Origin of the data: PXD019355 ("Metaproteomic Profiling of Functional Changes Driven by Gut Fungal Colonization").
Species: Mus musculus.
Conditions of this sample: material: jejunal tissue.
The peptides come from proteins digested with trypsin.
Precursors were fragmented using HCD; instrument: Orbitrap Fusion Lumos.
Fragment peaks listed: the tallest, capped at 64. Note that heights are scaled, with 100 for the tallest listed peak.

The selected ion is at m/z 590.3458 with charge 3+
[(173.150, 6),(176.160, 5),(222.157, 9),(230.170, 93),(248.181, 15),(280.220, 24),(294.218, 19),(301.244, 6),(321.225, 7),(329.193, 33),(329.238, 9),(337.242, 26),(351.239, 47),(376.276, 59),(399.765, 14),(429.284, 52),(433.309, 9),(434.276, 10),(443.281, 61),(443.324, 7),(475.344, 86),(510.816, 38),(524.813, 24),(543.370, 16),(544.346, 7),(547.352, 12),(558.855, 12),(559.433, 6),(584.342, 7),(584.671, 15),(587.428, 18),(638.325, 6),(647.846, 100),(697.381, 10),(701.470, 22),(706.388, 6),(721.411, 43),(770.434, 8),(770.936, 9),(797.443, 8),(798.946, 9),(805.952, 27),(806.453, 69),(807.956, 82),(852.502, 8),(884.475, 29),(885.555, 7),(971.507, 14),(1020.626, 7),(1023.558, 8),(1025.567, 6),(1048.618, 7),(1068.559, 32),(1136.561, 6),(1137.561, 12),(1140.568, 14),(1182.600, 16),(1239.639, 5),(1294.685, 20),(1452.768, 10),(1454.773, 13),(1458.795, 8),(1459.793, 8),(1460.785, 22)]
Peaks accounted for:
| m/z | ion |
|---|---|
| 376.276 | y1 |
| 475.344 | y2 |
| 721.411 | y4 |
| 884.475 | y5 |
| 971.507 | y6 |
| 1068.559 | y7 |
| 1182.600 | y8 |
| 587.428 | b1 |
| 294.218 | b1 2+ |
| 701.470 | b2 |
| 351.239 | b2 2+ |
| 399.765 | b3 2+ |
| 885.555 | b4 |
| 443.281 | b4 2+ |
| 1048.618 | b5 |
| 524.813 | b5 2+ |
| 1294.685 | b7 |
| 647.846 | b7 2+ |
| 697.381 | b8 2+ |
| 434.276 | b4-H2O 2+ |
| 559.433 | a1 |
| 1020.626 | a5 |
| 584.342 | prec-H2O 3+ |
| 584.671 | prec-NH3 3+ |
| 230.170 | whole tag |
Top hit: [TMT6plex]-K[TMT6plex]NPSYMDVK[TMT6plex]
How sure: 99%
Not ruled out: none
Chemical formula: C71[13C]12H136N15[15N]3O21S
Precursor error: -0.3 ppm
Cleavages seen: 7 of 8
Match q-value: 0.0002
Organism: Mus musculus
Measured neutral mass: 1768.016 Da
Cleavage: one end was not made by the enzyme
Stretches of unproven order: M6-D7